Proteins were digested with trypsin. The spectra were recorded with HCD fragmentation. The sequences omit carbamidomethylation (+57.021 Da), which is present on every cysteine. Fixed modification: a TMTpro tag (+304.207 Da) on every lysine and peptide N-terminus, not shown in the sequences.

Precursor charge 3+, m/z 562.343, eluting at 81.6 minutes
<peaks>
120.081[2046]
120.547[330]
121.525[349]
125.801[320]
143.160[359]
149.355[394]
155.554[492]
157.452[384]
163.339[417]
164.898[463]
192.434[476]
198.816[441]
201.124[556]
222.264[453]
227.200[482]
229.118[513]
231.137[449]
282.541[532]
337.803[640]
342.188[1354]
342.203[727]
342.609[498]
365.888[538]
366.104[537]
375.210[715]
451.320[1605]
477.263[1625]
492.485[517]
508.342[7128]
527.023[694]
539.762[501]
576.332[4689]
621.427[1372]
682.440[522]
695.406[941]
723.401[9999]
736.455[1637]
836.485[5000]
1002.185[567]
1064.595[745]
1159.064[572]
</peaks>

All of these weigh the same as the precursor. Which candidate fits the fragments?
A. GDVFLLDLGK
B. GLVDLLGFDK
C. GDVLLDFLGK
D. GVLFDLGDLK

Best fit: A
The b and y ion matches total 9 for A, 1 for B, 6 for C and 3 for D.

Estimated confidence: 99%
Ion assignments: 451.320: y1, 508.342: y2, 621.427: y3, 736.455: y4, 477.263: b2, 576.332: b3, 723.401: b4, 836.485: b5, 1064.595: b7, 695.406: a4, 201.124: int. LD-28, 229.118: int. LD, 342.203: int. LLD, 120.081: immonium F